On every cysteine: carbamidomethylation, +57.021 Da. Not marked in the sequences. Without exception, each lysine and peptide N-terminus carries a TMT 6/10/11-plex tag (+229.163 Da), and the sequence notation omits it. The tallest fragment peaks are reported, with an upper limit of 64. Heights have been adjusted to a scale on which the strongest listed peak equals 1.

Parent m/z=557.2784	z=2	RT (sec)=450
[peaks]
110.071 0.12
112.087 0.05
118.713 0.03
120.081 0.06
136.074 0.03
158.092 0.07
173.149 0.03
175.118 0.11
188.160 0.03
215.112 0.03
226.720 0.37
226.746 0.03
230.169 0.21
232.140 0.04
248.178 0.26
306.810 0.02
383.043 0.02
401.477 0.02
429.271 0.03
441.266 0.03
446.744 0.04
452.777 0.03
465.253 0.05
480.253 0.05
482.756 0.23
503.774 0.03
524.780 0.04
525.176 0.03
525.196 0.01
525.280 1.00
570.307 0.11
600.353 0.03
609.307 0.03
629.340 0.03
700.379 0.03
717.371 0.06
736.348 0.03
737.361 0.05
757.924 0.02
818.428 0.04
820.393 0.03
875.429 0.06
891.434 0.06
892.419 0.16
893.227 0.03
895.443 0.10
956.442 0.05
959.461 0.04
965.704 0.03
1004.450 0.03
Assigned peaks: 525.280 = precursor-CH4SO 2+; 230.169 = cleaved tag; 570.307 = b3-CH4SO; 175.118 = y1; 158.092 = y1-NH3; 717.371 = b4-CH4SO; 120.081 = immonium F; 737.361 = y6; 112.087 = immonium R-NH3; 480.253 = y4; 818.428 = b5-CH4SO; 232.140 = y2; 215.112 = y2-NH3; 609.307 = y5; 441.266 = b2-CH4SO
Likeliest peptide: M(+15.99)QEFTGR
Match probability: 0.90
PTMs: oxidation on M1
Theoretical neutral mass: 1112.5487 Da
Share of listed intensity explained: 47%
Bond coverage: 5 of 6
Measured neutral mass: 1112.542 Da

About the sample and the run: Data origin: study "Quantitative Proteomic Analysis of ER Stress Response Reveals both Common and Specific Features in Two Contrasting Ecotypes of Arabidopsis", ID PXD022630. organism=Arabidopsis thaliana. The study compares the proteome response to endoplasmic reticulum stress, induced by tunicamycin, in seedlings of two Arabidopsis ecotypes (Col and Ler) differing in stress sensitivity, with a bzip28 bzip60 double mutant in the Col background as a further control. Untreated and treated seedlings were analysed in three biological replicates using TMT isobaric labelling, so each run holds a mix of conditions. Experimental condition: material: whole seedlings. Proteolysis: trypsin. Spectra were recorded on Q Exactive using HCD fragmentation.